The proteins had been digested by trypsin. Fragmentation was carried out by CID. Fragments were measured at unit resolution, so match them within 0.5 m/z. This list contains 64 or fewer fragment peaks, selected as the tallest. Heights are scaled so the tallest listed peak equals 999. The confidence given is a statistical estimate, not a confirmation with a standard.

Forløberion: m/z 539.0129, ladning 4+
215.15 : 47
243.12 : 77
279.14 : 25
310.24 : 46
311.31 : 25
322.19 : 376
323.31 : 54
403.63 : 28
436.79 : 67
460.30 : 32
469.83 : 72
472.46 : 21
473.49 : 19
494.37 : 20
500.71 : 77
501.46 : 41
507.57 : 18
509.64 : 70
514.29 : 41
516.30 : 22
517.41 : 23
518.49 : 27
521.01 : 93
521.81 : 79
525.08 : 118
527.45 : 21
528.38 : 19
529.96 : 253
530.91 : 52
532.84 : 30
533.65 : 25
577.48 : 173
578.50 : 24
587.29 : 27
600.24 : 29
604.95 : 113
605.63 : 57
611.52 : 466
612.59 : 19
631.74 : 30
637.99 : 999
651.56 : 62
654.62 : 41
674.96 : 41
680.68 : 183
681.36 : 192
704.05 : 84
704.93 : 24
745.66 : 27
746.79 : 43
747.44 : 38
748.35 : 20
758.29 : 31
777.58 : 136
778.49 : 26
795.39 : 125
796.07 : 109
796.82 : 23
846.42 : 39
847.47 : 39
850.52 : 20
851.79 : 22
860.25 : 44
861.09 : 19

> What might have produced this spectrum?
IEVNGDKEDAHVVFYDFR, 99%

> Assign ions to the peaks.
mz,ion
215.15,a2
243.12,b2
322.19,y2
577.48,y9^2+
600.24,y4
604.95,b11^2+ or y15^3+
611.52,b16^3+
637.99,y16^3+
680.68,y17^3+
704.05,b13^2+
747.44,y5
748.35,y5 13C
777.58,b14^2+
846.42,y6